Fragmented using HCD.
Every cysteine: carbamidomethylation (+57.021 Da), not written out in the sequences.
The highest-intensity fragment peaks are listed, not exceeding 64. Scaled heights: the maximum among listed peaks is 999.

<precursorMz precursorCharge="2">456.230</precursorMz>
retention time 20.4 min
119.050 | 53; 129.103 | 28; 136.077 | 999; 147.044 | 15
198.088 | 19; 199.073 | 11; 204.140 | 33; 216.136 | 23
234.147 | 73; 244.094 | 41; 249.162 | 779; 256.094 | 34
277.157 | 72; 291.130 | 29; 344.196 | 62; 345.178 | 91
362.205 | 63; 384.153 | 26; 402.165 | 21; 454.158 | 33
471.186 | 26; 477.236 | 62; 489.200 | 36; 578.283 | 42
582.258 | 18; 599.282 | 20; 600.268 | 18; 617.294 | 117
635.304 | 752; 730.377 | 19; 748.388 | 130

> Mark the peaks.
y2 +SK: 234.147
y3 +Q: 362.205
y4 +D: 477.236
y5 +T: 578.283
y6 +G: 635.304
y7 +L: 748.388
b2 +YL: 277.157
y1-H2O: 129.103
y2-H2O: 216.136
y3-H2O: 344.196
y3-NH3: 345.178
y6-H2O: 617.294
y7-H2O: 730.377
a2: 249.162
int. DQ: 244.094
int. GTDQ: 402.165
Y immonium: 136.077

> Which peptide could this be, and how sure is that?
1. YLGTDQSK - 99%

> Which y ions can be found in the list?
y2, y3, y4, y5, y6 and y7.

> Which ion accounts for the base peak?
The m/z 136.077 peak is Y immonium, meaning the immonium ion of tyrosine.

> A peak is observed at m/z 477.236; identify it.
That peak, m/z 477.236, is y4: the last 4 residues (DQSK), charge 1+.

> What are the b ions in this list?
b2.